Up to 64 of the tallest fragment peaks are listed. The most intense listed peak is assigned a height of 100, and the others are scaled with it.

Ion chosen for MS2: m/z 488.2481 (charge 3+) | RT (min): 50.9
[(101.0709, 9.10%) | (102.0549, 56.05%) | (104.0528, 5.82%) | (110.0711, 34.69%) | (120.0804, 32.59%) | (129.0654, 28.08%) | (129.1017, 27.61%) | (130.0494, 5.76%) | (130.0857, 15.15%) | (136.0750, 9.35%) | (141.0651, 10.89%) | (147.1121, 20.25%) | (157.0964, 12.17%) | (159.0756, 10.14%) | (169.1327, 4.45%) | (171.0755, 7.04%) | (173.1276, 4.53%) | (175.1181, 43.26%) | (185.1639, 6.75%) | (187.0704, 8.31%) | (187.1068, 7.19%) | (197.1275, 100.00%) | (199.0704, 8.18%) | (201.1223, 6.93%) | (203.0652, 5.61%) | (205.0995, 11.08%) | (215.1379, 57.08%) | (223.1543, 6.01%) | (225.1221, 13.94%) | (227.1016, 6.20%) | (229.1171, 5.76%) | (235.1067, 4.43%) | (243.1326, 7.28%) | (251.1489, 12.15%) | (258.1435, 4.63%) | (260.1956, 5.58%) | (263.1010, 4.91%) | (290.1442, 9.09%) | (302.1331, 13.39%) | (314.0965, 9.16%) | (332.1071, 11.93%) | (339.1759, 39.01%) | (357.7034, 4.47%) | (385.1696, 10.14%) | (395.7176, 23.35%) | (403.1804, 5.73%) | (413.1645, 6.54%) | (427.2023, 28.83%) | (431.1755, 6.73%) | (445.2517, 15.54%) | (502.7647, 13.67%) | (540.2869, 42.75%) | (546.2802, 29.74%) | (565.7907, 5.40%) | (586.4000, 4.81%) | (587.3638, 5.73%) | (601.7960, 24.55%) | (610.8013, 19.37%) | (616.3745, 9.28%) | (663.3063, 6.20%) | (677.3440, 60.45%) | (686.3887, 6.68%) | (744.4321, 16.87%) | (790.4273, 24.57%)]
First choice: EIESDVIHLHDR
How sure: 99%
Could also be: n/a
Molecular formula: C62H99N19O22
Calculated mass: 1461.7212 Da
Error: +0.9 ppm
Explained intensity: 58%
Bond coverage: 10 of 11
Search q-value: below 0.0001
Source protein: Envoplakin a (evpla, A0A671YGU6)
Protein positions: 99-110
Protein's organism: Sparus aurata
Neutral mass: 1461.722 Da
Residues the ladder does not order: E1-I2
Marked peaks: y5 677.3440 | a2 215.1379 | a1 102.0549 | y1 175.1181 | y4 540.2869 | y5 2+ 339.1759 | Imm-H 110.0711 | y9 2+ 546.2802 | y3 427.2023 | y6 790.4273 | y10-H2O 2+ 601.7960 | y6 2+ 395.7176 | y10 2+ 610.8013 | y7 2+ 445.2517 | b2-H2O 225.1221 | y8 2+ 502.7647 | int. SDV 302.1331 | int. IH 251.1489 | int. ESD 332.1071 | y3-H2O 2+ 205.0995 | int. ESD-H2O 314.0965 | y2 290.1442 | b2 243.1326 | int. ESDV 431.1755 | int. IH-CO 223.1543 | int. SD 203.0652

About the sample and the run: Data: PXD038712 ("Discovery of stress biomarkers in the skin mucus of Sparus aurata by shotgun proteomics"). This one is from Sparus aurata. Protease: trypsin. Source instrument: Q Exactive.